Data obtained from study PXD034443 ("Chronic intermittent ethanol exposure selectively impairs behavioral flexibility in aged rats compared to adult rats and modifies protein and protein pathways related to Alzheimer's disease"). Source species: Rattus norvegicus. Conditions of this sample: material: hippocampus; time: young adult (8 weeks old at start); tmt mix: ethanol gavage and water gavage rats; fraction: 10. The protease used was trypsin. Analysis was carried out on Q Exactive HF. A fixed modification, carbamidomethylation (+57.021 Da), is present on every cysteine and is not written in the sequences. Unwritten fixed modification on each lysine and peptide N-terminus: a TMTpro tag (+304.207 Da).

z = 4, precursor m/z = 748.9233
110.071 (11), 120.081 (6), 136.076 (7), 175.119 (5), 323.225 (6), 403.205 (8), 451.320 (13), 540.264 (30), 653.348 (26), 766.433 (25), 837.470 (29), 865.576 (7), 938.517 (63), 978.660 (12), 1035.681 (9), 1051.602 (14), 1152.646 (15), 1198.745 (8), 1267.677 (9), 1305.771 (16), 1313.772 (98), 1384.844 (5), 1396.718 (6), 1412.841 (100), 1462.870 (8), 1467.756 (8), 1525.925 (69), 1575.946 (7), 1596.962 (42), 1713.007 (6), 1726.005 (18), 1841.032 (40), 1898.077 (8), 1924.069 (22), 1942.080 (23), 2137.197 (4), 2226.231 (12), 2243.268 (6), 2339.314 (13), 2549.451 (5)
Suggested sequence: KQIGYDVLAEDTITALLHNNR
Estimated confidence: near certain
Also possible: none
Calculated monoisotopic mass: 2991.6639 Da
Intensity explained: 86%
Bonds covered: 18 of 20
Taxon: Rattus norvegicus
Residues the ladder does not order: K1-Q2
Assigned peaks: imm. H = 110.071, imm. Y = 136.076, y1 = 175.119, y3 = 403.205, y4 = 540.264, y5 = 653.348, y6 = 766.433, y7 = 837.470, b2 = 865.576, y8 = 938.517, b3 = 978.660, b4 = 1035.681, y9 = 1051.602, y10 = 1152.646, b5 = 1198.745, y11 = 1267.677, b6 = 1313.772, a7 = 1384.844, y12 = 1396.718, b7 = 1412.841, y13 = 1467.756, b8 = 1525.925, b9 = 1596.962, b10 = 1726.005, b11 = 1841.032, b12-H2O = 1924.069, b12 = 1942.080